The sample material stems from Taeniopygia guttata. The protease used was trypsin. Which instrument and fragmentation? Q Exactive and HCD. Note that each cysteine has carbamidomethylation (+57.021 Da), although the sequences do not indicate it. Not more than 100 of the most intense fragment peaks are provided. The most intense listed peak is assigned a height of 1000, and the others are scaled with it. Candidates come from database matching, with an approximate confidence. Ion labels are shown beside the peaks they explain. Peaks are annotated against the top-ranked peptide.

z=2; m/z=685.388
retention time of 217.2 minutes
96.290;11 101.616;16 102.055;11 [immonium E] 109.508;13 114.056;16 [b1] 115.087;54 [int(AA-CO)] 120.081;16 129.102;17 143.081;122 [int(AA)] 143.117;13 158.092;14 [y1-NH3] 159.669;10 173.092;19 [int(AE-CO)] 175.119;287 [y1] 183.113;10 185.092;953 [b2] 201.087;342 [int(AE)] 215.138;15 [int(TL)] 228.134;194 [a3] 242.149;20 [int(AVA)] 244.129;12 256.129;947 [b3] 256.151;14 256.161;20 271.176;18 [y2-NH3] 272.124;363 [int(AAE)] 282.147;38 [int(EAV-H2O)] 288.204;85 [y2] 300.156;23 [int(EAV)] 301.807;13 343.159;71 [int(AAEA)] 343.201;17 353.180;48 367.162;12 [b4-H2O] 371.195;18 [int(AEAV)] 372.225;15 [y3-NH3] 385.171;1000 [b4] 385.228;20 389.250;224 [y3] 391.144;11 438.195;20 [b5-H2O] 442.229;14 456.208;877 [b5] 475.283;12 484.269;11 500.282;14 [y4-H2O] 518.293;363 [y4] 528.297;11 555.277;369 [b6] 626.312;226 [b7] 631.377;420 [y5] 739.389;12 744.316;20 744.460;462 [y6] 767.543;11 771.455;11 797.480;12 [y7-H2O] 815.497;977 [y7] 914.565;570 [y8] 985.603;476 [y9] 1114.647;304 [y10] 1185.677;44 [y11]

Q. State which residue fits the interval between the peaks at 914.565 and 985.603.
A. The observed gap, 71.038, agrees with the residue mass of alanine (A), 71.037.

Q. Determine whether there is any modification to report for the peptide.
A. Yes, it has acetylation on the N-terminus.

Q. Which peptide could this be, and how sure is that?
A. [+42.0106]-AAAEAVALLETLR 99%

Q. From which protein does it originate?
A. Neuroguidin (A0A674HFS6), residues 2 to 14.